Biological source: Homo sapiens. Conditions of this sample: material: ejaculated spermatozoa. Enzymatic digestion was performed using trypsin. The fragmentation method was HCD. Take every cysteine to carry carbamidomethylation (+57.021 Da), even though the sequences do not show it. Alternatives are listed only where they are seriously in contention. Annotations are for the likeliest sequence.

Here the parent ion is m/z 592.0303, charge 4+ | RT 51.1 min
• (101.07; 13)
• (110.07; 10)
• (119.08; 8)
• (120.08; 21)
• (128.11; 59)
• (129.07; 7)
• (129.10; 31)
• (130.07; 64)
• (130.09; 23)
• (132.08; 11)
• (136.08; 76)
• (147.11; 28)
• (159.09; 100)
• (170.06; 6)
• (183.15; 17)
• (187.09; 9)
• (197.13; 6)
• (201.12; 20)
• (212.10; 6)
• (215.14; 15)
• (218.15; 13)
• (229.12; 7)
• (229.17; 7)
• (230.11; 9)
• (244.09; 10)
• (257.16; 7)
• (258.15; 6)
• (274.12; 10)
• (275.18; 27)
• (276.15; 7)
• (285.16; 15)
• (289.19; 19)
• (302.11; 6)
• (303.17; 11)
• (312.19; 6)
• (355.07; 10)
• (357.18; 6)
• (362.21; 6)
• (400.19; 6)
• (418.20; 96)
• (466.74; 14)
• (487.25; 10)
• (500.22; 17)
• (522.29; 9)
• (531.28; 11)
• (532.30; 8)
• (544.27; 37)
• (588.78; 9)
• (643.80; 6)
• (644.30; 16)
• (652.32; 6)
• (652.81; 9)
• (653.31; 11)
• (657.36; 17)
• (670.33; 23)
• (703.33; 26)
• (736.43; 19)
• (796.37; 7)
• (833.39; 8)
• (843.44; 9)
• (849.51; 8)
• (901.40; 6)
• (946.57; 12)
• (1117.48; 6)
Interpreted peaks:
147.11	y1
218.15	y2
289.19	y3
532.30	y5
466.74	y8^2
588.78	y10^2
652.81	y11^2
703.33	y12^2
796.37	y13^2
303.17	b2
418.20	b3
531.28	b4
129.10	y1-H2O
130.09	y1-NH3
201.12	y2-NH3
258.15	y5-NH3^2
643.80	y11-H2O^2
644.30	y11-NH3^2
285.16	b2-H2O
400.19	b3-H2O
128.11	a1
275.18	a2
212.10	TQ-H2O internal
229.12	DL internal
230.11	TQ internal
244.09	QD internal
274.12	DW-CO internal
302.11	DW internal
357.18	DLQ internal
101.07	imm. Q
120.08	imm. F
159.09	imm. W
653.31	y11^2 isotope
Candidates, best first:
1) (+42.01)-IFDLQDWTQEDERDKDAAK - 0.99
PTMs: acetylation on the N-terminus
Formula: C102H153N27O38
Monoisotopic mass: 2364.0870 Da
Share of listed intensity explained: 59%
Backbone bonds with an ion: 12 of 18
From protein: Succinate--CoA ligase [ADP-forming] subunit beta, mitochondrial (SUCLA2, Q9P2R7)
Protein positions: 288-306
Looks chimeric with: EIVDPTYLWIGPNEK, 3+, precursor 591.97. Ions: y2 276.15, y4 487.25, y5 544.27, y6 657.36, y7 843.44